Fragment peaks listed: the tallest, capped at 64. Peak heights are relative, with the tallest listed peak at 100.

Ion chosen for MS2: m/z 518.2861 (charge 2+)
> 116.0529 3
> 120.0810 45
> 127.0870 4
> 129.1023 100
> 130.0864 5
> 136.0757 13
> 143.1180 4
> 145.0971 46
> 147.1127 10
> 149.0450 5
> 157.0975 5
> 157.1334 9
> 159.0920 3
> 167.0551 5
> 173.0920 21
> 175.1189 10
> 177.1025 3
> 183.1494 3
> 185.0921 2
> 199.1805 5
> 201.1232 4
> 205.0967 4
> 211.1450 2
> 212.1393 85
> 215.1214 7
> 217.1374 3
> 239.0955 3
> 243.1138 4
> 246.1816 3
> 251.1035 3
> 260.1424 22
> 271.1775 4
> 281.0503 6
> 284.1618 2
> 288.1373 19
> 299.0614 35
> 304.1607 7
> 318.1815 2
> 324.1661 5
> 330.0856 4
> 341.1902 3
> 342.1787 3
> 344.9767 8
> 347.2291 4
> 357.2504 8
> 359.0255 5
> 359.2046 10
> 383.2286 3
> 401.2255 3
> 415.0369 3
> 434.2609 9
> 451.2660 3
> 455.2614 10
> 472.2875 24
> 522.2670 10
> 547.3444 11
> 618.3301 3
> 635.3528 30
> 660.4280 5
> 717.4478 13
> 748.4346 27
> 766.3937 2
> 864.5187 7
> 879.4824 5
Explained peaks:
a1	129.1023
immonium Y	136.0757
b1	157.0975
a2	260.1424
y2-NH3	271.1775
b2	288.1373
y5++	318.1815
b3	401.2255
y4-NH3	455.2614
y4	472.2875
y5-NH3	618.3301
y5	635.3528
y6	748.4346
y7	879.4824
Putative peptide: (cam)-VMLYPSRI
Certainty: strong, 90%
PTMs: carbamidomethylation on the N-terminus | Elemental formula: C47H78N12O12S | Precursor error: -0.6 ppm | Matched intensity: 36% | Residues the ladder does not order: P5-I8

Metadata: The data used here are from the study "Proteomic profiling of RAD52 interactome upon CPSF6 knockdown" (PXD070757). The sample was sourced from Homo sapiens. Sample conditions: strain: HEK293T; material: cells; treatment: RAD52-FLAG bait; extract: anti-FLAG immunoprecipitation. The proteins underwent trypsin digestion. The instrument was Q Exactive, and the fragmentation method was HCD.